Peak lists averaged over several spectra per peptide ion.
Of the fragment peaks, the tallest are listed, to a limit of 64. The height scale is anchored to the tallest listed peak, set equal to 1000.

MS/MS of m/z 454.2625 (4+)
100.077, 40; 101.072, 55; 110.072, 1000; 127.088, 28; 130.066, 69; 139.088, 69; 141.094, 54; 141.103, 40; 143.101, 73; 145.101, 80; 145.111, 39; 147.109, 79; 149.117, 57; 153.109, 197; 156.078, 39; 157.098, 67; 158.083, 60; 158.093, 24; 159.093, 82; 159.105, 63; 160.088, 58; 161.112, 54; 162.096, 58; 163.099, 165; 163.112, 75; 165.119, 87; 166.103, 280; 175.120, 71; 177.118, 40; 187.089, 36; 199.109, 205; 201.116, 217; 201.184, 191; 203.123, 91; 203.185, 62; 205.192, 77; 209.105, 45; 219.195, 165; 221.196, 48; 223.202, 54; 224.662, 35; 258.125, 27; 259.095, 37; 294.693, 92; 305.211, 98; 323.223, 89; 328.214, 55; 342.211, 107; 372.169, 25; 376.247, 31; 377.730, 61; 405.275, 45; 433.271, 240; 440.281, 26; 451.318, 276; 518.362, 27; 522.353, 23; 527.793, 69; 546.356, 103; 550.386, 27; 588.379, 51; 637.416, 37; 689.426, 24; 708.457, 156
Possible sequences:
- (itraq8)-QLHAWNATHK(itraq8)	99%
Mods: an iTRAQ 8-plex tag on the N-terminus and an iTRAQ 8-plex tag on K10; Formula: C68[13C]14H128N24[15N]2O20; Calculated monoisotopic mass: 1813.0209 Da; Matched intensity: 39%; Bonds covered: 8 of 9; Species: Escherichia coli; Order not shown by the fragments: W5-N6
Fragment annotation:
ion	m/z
imm Q	101.072
imm H	110.072
imm W	159.093
y2^2	294.693
whole tag	305.211
b3^2	342.211
internal-AWN	372.169
b4^2	377.730
a1	405.275
b1	433.271
y1	451.318
a2	518.362
b6^2	527.793
b2	546.356
y2	588.379
y3	689.426

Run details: The biological material was derived from Escherichia coli. Fragment ions were generated by HCD.